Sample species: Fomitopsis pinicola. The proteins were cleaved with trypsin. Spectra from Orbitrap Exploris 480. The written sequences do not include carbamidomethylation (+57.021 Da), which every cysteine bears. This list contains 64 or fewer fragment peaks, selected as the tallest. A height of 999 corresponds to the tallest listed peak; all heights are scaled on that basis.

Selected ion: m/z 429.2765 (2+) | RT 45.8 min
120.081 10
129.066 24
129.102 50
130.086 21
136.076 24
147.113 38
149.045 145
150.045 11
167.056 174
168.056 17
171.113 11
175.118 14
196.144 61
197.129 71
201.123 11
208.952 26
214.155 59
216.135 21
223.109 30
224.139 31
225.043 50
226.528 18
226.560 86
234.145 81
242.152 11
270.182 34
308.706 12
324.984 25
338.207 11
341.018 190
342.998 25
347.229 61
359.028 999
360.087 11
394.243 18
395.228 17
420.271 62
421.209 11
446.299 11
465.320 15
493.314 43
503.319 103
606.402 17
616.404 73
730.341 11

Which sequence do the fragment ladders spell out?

The precursor ion at m/z 429.2765 carries charge 2+, so its neutral mass is 856.538 Da.

y series (read from the C-terminus; start 19.018, water plus a proton):
y1 147.113: +128.095 = K
y2 234.145: +87.032 = S
y3 347.229: +113.084 = L/I
y4 446.299: +99.070 = V
y5 503.319: +57.020 = G
y6 616.404: +113.085 = L/I
From the last y ion to the whole peptide (MH+): 241.14 = possibly L/I + Q

Putting the steps together: [241.14]LGVLSK. This is not a full sequence. L = Leu or Ile.

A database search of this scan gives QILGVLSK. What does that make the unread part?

241.14 Da is QI, whose residues add up to 241.143.
The whole peptide comes to 856.538 Da, against 856.538 measured.

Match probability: 0.99
Fragment assignments:
503.319 → y(5)
234.145 → y(2)
616.404 → y(6)
420.271 → prec-H2O(2+)
347.229 → y(3)
214.155 → a(2)
129.102 → y(1)-H2O
493.314 → b(5)-H2O
147.113 → y(1)
270.182 → internal LGV
224.139 → b(2)-H2O
216.135 → y(2)-H2O
130.086 → y(1)-NH3
394.243 → b(4)-H2O
395.228 → b(4)-NH3
606.402 → b(6)-H2O
308.706 → y(6)(2+)
242.152 → b(2)
338.207 → b(3)-NH3
446.299 → y(4)